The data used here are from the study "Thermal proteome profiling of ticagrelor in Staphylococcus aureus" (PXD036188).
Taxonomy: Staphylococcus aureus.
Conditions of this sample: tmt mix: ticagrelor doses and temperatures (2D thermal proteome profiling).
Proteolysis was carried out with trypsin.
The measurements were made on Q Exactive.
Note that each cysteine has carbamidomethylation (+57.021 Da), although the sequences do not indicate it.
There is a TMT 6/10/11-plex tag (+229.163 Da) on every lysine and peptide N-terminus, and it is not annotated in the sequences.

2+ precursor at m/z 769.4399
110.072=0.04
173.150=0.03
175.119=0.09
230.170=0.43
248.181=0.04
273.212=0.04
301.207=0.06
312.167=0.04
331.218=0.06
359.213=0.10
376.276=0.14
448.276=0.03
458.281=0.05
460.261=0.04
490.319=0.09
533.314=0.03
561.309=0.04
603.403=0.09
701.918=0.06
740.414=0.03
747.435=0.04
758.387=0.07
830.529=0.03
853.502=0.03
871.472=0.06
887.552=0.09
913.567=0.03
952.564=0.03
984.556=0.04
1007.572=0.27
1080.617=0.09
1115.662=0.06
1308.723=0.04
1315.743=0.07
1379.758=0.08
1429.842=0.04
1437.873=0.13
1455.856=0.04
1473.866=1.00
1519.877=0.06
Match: ETTM[Oxidation]NILNK
Confidence in the match: 0.99
Molecular formula: C60[13C]8H118N14[15N]2O21S
Mass error: +4.2 ppm
Explained intensity: 34%
Stretches of unproven order: N5-I6
Annotation: 376.276: y1, 490.319: y2, 603.403: y3, 830.529: y5, 359.213: b1, 460.261: b2, 561.309: b3, 913.567: y6-CH4SO, 1115.662: y8-CH4SO, 758.387: b5-CH4SO, 871.472: b6-CH4SO, 984.556: b7-CH4SO, 331.218: a1, 533.314: a3, 230.170: cleaved tag